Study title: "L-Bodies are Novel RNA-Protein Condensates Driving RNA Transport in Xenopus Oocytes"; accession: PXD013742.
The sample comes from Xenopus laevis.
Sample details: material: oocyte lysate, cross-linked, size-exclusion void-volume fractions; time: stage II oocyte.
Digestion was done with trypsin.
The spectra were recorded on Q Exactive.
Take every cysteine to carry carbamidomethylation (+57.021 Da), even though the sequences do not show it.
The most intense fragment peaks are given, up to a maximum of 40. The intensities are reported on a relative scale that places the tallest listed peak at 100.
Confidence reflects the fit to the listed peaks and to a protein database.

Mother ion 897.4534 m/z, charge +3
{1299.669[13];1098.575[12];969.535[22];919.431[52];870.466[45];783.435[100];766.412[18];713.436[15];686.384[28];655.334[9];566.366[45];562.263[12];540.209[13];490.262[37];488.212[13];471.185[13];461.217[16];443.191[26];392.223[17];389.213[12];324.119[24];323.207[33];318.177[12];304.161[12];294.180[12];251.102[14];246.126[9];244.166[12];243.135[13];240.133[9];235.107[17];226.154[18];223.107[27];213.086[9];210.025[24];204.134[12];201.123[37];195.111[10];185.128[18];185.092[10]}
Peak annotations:
- 204.134: y(2) +GK
- 318.177: y(3) +N
- 389.213: y(4) +A
- 195.111: y(4)²⁺
- 490.262: y(5) +T
- 686.384: y(7) +PV
- 783.435: y(8) +P
- 392.223: y(8)²⁺
- 870.466: y(9) +S
- 969.535: y(10) +V
- 1098.575: y(11) +E
- 185.128: b(2) +LA
- 766.412: y(8)-NH3
- 185.092: int. SP
- 201.123: int. VT
- 235.107: int. SF
- 243.135: int. LE
- 294.180: int. PPV
Match: LAASSEVTSLDSFGNLEVSPPVTANGK
Assignment confidence: 90%
Calculated mass: 2689.3447 Da | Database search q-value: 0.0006 | Neutral mass: 2689.338 Da